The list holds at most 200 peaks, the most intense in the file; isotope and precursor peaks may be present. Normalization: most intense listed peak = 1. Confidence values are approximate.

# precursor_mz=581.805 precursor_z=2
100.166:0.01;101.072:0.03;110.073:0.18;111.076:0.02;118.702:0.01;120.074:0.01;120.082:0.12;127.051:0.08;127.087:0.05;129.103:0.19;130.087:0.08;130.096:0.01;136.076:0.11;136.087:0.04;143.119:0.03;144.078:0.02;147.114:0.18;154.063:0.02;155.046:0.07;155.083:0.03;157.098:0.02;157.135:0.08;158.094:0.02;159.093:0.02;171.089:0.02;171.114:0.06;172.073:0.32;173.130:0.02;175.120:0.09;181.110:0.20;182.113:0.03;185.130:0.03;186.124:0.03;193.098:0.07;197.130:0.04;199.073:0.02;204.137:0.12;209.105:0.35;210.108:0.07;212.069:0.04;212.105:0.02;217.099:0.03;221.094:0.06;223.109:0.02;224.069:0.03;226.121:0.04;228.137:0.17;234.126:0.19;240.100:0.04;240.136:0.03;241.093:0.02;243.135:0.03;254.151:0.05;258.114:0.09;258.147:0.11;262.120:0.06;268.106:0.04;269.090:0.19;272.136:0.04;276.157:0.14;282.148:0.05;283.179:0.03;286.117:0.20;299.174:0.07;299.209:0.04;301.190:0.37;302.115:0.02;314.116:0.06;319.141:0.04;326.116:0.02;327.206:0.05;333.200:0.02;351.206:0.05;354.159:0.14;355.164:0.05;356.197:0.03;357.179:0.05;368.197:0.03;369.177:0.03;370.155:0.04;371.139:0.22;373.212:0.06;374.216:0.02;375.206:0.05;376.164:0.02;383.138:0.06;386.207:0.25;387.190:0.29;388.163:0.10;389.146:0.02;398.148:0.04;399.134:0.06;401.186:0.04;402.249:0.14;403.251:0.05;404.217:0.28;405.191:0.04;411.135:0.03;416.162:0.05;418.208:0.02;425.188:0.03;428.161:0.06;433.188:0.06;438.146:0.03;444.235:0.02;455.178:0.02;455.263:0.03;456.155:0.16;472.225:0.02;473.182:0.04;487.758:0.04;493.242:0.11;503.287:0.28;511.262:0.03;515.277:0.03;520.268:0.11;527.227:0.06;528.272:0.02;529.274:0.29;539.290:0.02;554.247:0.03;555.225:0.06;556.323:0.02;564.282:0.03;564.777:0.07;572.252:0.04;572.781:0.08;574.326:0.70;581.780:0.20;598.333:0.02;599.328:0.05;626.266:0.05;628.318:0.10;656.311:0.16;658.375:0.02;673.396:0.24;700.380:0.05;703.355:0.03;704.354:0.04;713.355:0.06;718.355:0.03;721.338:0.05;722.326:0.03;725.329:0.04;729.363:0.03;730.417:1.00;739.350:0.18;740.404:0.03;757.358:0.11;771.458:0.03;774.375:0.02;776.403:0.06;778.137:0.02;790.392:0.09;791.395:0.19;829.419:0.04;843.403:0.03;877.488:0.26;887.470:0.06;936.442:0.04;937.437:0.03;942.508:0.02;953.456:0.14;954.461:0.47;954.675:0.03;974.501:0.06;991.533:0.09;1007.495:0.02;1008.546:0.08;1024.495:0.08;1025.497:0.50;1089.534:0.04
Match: GNNFGVAVQEK
Confidence: confident, 99%
Competing matches: -
Calculated mass: 1161.5778 Da | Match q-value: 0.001 | Neutral mass: 1161.595 Da
Labelled peaks: imm Q 101.07, imm F 120.08, y1-H2O 129.10, y1-NH3 130.09, a2 144.08, y1 147.11, b2-H2O 154.06, b2-NH3 155.05, b2 172.07, GVA internal 228.14, y2-H2O 258.15, b3-H2O 268.11, b3-NH3 269.09, y2 276.16, b3 286.12, AVQ internal 299.17, NFG internal 319.14, GVAV internal 327.21, VQE internal 357.18, FGVA internal 375.21, NNF internal 376.16, y3-H2O 386.21, y3-NH3 387.19, y3 404.22, a4 405.19, b4-NH3 416.16, b4 433.19, b5-NH3 473.18, y9-NH3^2 487.76, y4 503.29, b6-NH3 572.25, y5 574.33, y6 673.40, y7 730.42, y8 877.49, y9-NH3 974.50, y9 991.53

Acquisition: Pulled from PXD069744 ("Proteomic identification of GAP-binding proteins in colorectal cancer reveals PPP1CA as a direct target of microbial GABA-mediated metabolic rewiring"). Organism(s): Homo sapiens. Recorded for this sample: strain: RKO; material: cell lysate; health: colorectal cancer; treatment: vehicle (DMSO). Enzymatic digestion was performed using trypsin. Instrument and fragmentation method: Orbitrap Fusion Lumos, HCD.